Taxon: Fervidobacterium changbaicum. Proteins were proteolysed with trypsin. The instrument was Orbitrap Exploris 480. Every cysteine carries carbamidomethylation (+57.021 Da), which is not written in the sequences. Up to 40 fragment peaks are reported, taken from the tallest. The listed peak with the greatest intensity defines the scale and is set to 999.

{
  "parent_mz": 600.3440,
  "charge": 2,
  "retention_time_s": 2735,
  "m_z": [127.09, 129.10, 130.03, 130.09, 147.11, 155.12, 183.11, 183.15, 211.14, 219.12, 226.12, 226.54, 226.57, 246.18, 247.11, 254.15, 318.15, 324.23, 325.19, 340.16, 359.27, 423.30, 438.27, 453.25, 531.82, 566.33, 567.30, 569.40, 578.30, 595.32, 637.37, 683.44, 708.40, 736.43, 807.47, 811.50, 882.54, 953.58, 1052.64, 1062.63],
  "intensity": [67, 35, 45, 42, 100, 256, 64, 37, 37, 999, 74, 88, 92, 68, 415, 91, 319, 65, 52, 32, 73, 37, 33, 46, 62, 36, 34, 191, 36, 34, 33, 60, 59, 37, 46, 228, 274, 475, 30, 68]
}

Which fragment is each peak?
219.12 = a2 | 953.58 = y10 | 247.11 = b2 | 318.15 = b3 | 882.54 = y9 | 811.50 = y8 | 569.40 = y5 | 147.11 = y1 | 254.15 = b3-CH4SO | 359.27 = y3 | 246.18 = y2 | 324.23 = int(PIL) | 183.11 = b2-CH4SO | 683.44 = y6 | 325.19 = b4-CH4SO | 453.25 = b6-CH4SO | 130.09 = y1-NH3 | 183.15 = int(PI-CO) | 211.14 = int(PI) | 423.30 = int(PILV) | 129.10 = y1-H2O | 438.27 = int(NPIL) | 340.16 = int(GANP) | 1052.64 = y11

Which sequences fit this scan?
M(ox)VAAGANPILVK
Posterior probability: 0.99

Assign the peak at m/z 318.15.
The identity of the m/z 318.15 peak is b3: the first 3 residues (MVA), charge 1+.